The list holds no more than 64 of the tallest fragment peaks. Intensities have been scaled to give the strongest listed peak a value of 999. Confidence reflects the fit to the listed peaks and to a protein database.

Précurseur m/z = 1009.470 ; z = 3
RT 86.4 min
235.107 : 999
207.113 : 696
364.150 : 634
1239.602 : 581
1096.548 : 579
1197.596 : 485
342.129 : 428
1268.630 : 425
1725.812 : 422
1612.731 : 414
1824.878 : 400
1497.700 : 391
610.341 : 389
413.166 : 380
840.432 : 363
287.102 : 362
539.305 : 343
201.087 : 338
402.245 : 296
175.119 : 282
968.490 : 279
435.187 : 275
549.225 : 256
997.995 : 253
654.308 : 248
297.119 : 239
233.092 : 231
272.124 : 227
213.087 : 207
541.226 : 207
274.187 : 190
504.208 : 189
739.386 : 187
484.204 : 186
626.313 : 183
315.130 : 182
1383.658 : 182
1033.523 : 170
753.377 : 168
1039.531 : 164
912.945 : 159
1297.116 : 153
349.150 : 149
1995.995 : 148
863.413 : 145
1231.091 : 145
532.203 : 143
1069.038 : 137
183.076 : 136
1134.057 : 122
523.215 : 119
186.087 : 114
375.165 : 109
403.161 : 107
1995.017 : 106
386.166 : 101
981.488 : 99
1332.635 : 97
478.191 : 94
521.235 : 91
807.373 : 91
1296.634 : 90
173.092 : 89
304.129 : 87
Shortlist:
1) YAEANPDEAAGIVLDNDATGAQTEAHQVR | 99%
Mods: none
Theoretical neutral mass: 3025.4013 Da
Explained intensity: 83%
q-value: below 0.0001
Organism: Ruegeria pomeroyi
Neutral mass: 3025.388 Da
Peak labels:
y1: 175.119
y2: 274.187
y3: 402.245
y4: 539.305
y5: 610.341
y6: 739.386
y7: 840.432
y8: 968.490
y9: 1039.531
y10: 1096.548
y11: 1197.596
y12: 1268.630
y13: 1383.658
y14: 1497.700
y15: 1612.731
y16: 1725.812
y16(2+): 863.413
y17: 1824.878
y17(2+): 912.945
y19(2+): 997.995
y20(2+): 1033.523
y21(2+): 1069.038
y24(2+): 1239.602
b2: 235.107
b3: 364.150
b4: 435.187
b5: 549.225
y12-NH3(2+): 626.313
y24-NH3(2+): 1231.091
b5-NH3: 532.203
a2: 207.113
a5: 521.235
internal-AT: 173.092
internal-AE-H2O: 183.076
internal-AN: 186.087
internal-AE: 201.087
internal-PD: 213.087
internal-AEA: 272.124
internal-EAN-H2O: 297.119
internal-EAN: 315.130
internal-PDE: 342.129
internal-AEAN: 386.166
internal-PDEA: 413.166
internal-PDEAA: 484.204
internal-PDEAAG: 541.226

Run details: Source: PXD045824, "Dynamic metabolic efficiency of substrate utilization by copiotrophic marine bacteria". Species in the dataset: Alteromonas macleodii and Ruegeria pomeroyi DSS-3. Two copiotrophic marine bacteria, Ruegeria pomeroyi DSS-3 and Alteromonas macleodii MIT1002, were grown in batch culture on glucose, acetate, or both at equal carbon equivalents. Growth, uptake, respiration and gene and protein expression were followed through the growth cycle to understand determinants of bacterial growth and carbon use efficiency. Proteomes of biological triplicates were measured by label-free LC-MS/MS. Conditions of this sample: strain: DSS-3; material: cells; medium: glucose + acetate. The digesting enzyme was trypsin. MS used: Orbitrap Fusion.